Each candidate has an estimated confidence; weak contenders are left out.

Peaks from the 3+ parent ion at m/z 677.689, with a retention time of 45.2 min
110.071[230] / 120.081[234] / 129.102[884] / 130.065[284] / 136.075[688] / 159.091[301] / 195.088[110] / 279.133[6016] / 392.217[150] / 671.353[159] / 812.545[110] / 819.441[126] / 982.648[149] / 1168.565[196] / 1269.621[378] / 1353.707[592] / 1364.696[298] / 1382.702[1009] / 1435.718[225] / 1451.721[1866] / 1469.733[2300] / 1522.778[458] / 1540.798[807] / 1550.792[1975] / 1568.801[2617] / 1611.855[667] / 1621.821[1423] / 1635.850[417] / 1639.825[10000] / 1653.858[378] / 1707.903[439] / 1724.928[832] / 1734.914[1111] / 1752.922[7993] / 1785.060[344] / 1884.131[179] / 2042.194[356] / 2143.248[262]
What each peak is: {"120.081": "imm F", "136.075": "imm Y", "279.133": "y2", "392.217": "y3", "1168.565": "b9", "1269.621": "b10", "1364.696": "b11-18", "1382.702": "b11", "1451.721": "b12-18", "1469.733": "b12", "1540.798": "a13", "1550.792": "b13-18", "1568.801": "b13", "1621.821": "b14-18", "1639.825": "b14", "1724.928": "a15", "1734.914": "b15-18", "1752.922": "b15"}
ID: FKRKYSNEDTLSVALPY
Reliability: fairly confident, 90%
Alternative assignments: -
Mods: none
Monoisotopic mass: 2030.0473 Da
Protein: Elongation factor 1-gamma (EEF1G, Q3SZV3)
Protein's organism: Bos taurus

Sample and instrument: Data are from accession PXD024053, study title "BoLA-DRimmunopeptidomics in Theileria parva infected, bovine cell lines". The sample analysed here came from Bos taurus. These peptides were analyzed without prior protease digestion.